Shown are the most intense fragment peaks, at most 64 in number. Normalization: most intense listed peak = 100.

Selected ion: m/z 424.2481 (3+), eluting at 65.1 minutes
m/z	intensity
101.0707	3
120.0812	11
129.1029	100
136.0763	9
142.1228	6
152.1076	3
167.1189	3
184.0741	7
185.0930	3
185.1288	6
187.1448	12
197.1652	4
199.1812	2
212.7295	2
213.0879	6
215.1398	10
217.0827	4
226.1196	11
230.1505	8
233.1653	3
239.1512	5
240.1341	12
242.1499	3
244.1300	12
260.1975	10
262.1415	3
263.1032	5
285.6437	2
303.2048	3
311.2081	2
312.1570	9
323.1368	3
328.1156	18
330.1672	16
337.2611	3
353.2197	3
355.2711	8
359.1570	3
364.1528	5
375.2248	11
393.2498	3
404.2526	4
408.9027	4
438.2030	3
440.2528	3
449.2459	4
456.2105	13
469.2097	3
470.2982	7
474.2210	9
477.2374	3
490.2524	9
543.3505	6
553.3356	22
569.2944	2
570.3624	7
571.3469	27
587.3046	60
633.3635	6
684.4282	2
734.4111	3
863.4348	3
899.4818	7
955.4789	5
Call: KLIDTIPDDKL
Match confidence: almost certain, 99%
Mods: none | Molecular formula: C57H99N13O19 | Monoisotopic mass: 1269.7180 Da | Matched intensity: 40% | Bond coverage: 7 of 10 | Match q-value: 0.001 | Order not shown by the fragments: K1-I3, K10-L11
Matched peaks:
y2+ 260.1975
y5-NH3++ 285.6437
int IDT-H2O 312.1570
int PDD 328.1156
int IDT 330.1672
b3-H2O+ 337.2611
b3+ 355.2711
int DDK 359.1570
y3+ 375.2248
int PDDK 456.2105
b4+ 470.2982
y4+ 490.2524
a5+ 543.3505
b5-H2O+ 553.3356
y5-H2O+ 569.2944
b5+ 571.3469
y5+ 587.3046
b6+ 684.4282

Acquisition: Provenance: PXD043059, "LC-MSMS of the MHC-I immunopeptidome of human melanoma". The origin of the sample is Homo sapiens. The sample: extract: MHC class I immunoprecipitated peptides. The experiment did not involve protease digestion of the sample. Measured on orbitrap.